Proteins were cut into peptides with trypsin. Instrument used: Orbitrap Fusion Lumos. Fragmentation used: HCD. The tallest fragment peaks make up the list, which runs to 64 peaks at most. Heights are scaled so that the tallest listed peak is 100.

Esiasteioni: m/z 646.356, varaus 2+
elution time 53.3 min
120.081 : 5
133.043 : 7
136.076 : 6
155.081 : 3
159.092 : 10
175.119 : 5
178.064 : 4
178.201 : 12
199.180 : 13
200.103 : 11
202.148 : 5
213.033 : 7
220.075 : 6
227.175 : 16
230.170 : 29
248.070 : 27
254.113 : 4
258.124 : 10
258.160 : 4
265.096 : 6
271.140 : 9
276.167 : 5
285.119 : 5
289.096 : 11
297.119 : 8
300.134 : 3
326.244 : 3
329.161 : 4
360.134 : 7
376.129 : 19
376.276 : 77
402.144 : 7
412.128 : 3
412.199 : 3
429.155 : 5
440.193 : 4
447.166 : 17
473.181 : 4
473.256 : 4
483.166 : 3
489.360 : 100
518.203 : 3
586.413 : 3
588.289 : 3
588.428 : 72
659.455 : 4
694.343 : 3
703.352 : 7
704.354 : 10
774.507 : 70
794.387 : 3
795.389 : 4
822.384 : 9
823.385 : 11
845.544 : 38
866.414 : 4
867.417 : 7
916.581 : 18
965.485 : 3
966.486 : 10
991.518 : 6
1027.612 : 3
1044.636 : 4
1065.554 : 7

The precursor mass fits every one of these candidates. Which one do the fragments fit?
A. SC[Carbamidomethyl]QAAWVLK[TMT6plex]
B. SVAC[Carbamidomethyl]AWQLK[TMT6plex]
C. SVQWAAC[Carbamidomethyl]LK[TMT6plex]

A

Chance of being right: 99%
Interpreted peaks: 376.28 is y1; 489.36 is y2; 588.43 is y3; 774.51 is y4; 845.54 is y5; 916.58 is y6; 1044.64 is y7; 248.07 is b2; 376.13 is b3; 447.17 is b4; 518.20 is b5; 1027.61 is y7-NH3; 429.16 is b4-H2O; 220.08 is a2; 200.10 is internal QA; 258.12 is internal AW; 271.14 is internal QAA; 289.10 is internal C[Carbamidomethyl]Q; 329.16 is internal AAW; 360.13 is internal C[Carbamidomethyl]QA; 133.04 is imm. C(cam); 159.09 is imm. W; 230.17 is tag ion